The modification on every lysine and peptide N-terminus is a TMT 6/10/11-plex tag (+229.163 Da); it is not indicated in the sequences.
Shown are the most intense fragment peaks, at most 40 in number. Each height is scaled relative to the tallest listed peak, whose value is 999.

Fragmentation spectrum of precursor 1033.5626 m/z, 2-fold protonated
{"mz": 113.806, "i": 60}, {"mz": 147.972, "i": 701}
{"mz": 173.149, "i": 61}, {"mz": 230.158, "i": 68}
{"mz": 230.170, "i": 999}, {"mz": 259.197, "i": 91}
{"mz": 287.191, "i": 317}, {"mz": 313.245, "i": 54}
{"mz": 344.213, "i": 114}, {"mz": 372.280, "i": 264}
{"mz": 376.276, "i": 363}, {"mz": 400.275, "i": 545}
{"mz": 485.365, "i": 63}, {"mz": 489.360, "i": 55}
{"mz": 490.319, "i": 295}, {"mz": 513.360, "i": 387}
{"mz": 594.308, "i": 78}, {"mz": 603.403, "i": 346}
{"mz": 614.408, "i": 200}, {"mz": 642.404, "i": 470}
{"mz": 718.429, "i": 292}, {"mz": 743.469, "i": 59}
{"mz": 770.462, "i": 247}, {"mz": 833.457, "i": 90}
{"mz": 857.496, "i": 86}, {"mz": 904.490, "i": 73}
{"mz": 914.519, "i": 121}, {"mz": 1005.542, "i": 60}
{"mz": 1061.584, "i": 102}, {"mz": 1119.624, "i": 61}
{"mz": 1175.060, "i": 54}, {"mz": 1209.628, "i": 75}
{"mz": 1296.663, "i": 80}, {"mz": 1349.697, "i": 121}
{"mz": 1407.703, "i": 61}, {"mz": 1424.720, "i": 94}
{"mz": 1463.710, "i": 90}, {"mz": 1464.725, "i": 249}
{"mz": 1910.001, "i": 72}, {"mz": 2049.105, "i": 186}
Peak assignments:
* 376.276 = y1 +K
* 490.319 = y2 +N
* 603.403 = y3 +I
* 718.429 = y4 +D
* 833.457 = y5 +D
* 904.490 = y6 +A
* 1005.542 = y7 +T
* 1209.628 = y9 +GF
* 1296.663 = y10 +S
* 1424.720 = y11 +Q
* 287.191 = b1 +G
* 400.275 = b2 +L
* 513.360 = b3 +L
* 642.404 = b4 +E
* 770.462 = b5 +Q
* 857.496 = b6 +S
* 914.519 = b7 +G
* 1061.584 = b8 +F
* 1463.710 = b12
* 1407.703 = y11-NH3
* 259.197 = a1
* 372.280 = a2
* 485.365 = a3
* 614.408 = a4
* 230.170 = tag ion
Possible sequences:
#1 GLLEQSGFTADDINK | 0.99
Molecular formula: C85[13C]8H150N20[15N]2O30
Share of listed intensity explained: 74%
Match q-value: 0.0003
Observed mass: 2065.111 Da
Order not fixed by the main ion series: none

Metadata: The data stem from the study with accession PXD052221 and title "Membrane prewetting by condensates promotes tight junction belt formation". Sample species: Canis lupus familiaris. Recorded for this sample: strain: MDCK-II. Digestion was done with trypsin. Instrument used: Orbitrap Fusion Lumos.